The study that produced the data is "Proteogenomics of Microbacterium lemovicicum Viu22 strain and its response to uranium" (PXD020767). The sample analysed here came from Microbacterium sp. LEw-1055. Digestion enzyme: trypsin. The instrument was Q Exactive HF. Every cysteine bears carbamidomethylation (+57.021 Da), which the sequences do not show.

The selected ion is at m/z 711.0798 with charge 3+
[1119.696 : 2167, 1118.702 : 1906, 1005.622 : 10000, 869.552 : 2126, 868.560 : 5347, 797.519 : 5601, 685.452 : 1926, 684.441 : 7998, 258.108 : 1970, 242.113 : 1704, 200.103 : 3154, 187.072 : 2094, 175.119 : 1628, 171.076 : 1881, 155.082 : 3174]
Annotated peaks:
| m/z | ion |
|---|---|
| 175.12 | y1 +R |
| 684.44 | y6 |
| 797.52 | y7 +L |
| 868.56 | y8 +A |
| 1005.62 | y9 +H |
| 1118.70 | y10 +L |
| 200.10 | b3 +GAA |
| 187.07 | int. GE |
| 258.11 | int. GEA |
| 1119.70 | y10 isotope |
Best hit: GAATSIGEALAALHALPLSIVR
Confidence: good, 90%
Not ruled out: none close
PTMs: none
Formula: C95H163N27O28
Calculated mass: 2130.2161 Da
Precursor mass error: +0.7 ppm
Backbone bonds with an ion: 7 of 21
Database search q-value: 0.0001
Measured neutral mass: 2130.218 Da